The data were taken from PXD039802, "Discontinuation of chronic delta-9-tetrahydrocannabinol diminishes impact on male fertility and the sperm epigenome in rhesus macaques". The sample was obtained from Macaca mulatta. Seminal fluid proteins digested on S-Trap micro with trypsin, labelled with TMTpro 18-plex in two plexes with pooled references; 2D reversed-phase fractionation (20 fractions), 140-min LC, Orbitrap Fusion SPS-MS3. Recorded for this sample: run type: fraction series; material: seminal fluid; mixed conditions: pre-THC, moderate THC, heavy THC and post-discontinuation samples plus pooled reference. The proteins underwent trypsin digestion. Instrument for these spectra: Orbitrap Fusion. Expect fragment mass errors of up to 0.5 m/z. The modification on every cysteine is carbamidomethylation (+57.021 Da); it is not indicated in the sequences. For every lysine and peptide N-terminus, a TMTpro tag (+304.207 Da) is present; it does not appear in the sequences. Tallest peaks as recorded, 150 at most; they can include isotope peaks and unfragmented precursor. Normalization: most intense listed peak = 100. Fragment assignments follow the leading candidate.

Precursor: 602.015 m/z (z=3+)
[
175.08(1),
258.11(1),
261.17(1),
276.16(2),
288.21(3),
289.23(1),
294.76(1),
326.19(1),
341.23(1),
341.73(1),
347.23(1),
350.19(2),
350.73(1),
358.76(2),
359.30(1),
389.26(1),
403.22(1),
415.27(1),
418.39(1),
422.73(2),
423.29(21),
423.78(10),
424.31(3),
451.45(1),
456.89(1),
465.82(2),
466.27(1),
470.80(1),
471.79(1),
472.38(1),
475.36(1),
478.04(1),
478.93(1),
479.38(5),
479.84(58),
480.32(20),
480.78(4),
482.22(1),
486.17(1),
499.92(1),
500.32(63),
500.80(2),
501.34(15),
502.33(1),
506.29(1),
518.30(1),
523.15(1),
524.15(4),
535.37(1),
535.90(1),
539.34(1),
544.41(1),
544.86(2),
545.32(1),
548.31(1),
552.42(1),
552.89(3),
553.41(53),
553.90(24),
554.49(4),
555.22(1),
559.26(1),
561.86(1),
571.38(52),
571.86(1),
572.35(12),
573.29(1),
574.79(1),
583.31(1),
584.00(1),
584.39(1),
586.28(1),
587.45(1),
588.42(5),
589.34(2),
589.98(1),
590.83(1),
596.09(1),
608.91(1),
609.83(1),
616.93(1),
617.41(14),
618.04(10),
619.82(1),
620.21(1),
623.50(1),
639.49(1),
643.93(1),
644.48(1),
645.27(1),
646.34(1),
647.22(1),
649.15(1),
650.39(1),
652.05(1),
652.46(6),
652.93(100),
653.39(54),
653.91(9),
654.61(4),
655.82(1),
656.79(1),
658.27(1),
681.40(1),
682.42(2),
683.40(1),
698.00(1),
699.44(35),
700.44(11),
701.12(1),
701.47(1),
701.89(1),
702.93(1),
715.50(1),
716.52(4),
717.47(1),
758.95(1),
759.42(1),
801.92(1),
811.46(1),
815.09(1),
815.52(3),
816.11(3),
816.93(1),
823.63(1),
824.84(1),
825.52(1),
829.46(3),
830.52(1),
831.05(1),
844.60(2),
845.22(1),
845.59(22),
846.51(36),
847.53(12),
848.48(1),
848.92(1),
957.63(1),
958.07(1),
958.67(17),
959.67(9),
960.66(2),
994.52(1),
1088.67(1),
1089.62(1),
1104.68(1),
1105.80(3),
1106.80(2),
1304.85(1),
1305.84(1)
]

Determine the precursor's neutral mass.
Neutral mass: 1803.023 Da; formula: (m/z − 1.00728) × 3.

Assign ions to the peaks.
| m/z | ion |
|---|---|
| 288.21 | y2 |
| 500.32 | y4 |
| 571.38 | y5 |
| 699.44 | y6 |
| 846.51 | y7 |
| 423.78 | y7²⁺ |
| 588.42 | b3 |
| 716.52 | b4 |
| 845.59 | b5 |
| 958.67 | b6 |
| 479.84 | b6²⁺ |
| 1105.80 | b7 |
| 553.41 | b7²⁺ |
| 617.41 | b8²⁺ |
| 652.93 | b9²⁺ |
| 815.52 | b12²⁺ |
| 829.46 | y7-NH3 |
| 589.34 | b3 iso1 |
| 700.44 | y6 iso1 |
| 717.47 | b4 iso1 |
| 830.52 | y7-NH3 iso1 |
| 847.53 | y7 iso1 |
| 1106.80 | b7 iso1 |

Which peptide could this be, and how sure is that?
LGLQELFQAPDLR, probability 99%

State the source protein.
Serpin family F member 2 (SERPINF2, F7BTD3), residues 457 to 469 (not unique: other genes encoding it, 1).

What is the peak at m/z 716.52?
The peak at m/z 716.52 is b4: the first 4 residues (LGLQ), charge 1+.

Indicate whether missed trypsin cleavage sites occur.
None were missed.